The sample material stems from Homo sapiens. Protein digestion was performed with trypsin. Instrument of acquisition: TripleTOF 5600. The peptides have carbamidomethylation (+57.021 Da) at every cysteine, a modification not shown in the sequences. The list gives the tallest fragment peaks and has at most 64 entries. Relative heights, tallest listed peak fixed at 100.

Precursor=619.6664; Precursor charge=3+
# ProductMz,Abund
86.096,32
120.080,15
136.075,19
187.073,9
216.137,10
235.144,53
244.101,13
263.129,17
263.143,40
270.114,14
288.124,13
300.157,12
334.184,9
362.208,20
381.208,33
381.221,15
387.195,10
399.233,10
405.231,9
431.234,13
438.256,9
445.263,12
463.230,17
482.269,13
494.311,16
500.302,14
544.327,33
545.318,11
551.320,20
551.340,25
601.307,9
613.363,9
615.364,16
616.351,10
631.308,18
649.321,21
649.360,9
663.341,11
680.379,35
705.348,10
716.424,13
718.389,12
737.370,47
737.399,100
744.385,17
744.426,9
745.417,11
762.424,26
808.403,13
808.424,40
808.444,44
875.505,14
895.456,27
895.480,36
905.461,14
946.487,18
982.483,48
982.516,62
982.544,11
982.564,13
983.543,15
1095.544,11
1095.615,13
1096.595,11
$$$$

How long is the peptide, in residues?
18 residues.

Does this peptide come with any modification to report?
Nope.

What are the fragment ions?
ion	m/z
y3	381.21
y5	551.32
y7	737.37
y8	808.42
y9	895.46
y10	982.48
b2	263.14
b3	362.21
b6	649.32
y2-H2O	216.14
y6-NH3	663.34
b6-H2O	631.31
b7-H2O	744.39
a2	235.14
int. VAE	300.16
imm L/I	86.10
imm F	120.08
imm Y	136.08

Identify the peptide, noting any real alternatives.
VYVAESLISSAGEGLFSK
How sure: 99%

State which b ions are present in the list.
b2, b3 and b6.

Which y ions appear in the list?
y3, y5, y7, y8, y9 and y10.

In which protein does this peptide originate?
Histone-lysine N-methyltransferase SETD7 (SETD7, Q8WTS6), residues 216 to 233.

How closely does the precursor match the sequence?
Since the calculated m/z is 619.6595, the error works out to +11.1 ppm.